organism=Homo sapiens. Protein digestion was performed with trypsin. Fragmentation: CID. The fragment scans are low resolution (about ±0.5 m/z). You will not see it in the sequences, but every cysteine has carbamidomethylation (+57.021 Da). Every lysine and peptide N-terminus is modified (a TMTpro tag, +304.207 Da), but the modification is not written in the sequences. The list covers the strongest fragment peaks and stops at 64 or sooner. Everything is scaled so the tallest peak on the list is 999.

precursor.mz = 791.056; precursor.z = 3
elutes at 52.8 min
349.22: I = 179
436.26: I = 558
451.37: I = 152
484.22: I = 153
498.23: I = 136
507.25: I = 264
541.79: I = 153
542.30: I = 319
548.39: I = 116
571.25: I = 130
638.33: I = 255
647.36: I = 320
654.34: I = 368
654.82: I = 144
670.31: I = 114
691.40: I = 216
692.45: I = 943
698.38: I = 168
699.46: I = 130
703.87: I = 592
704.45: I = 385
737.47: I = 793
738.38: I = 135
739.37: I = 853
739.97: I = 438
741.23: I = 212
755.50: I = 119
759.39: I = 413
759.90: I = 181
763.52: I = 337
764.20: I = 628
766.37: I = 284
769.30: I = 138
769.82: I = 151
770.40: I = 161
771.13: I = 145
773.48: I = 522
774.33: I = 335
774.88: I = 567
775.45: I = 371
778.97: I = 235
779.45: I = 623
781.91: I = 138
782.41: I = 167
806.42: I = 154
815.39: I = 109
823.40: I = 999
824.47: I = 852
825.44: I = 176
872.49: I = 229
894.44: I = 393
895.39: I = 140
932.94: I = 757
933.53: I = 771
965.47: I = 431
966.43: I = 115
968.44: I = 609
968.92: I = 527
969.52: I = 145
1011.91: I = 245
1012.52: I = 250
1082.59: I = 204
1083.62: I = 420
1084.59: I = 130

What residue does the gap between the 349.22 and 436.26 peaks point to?
Between the peaks lies a gap of 87.04, matching serine (S), for which the residue mass is 87.03.

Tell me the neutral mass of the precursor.
In daltons, 2370.146, from (m/z − 1.00728) × 3.

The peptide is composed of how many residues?
20 residues.

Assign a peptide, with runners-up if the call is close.
  AM[+15.9949]TLSPQEEVAAGQMASSSR [very high, 99%]

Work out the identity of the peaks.
349.22,y3
436.26,y4
507.25,y5
638.33,y6
703.87,b10²⁺
737.47,b4
738.38,b4 M+1
739.37,b11²⁺
766.37,y7
806.42,b5-H2O or y8-NH3
823.40,y8
894.44,y9
895.39,y9 M+1
932.94,b15²⁺
965.47,y10
966.43,y10 M+1
968.44,b16²⁺

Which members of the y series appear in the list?
y3, y4, y5, y6, y7, y8, y9 and y10.

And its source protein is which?
Transforming acidic coiled-coil-containing protein 3 (TACC3, Q9Y6A5), residues 313 to 332.

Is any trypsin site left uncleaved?
Count: 0.

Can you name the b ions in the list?
b4, b10, b11, b15 and b16.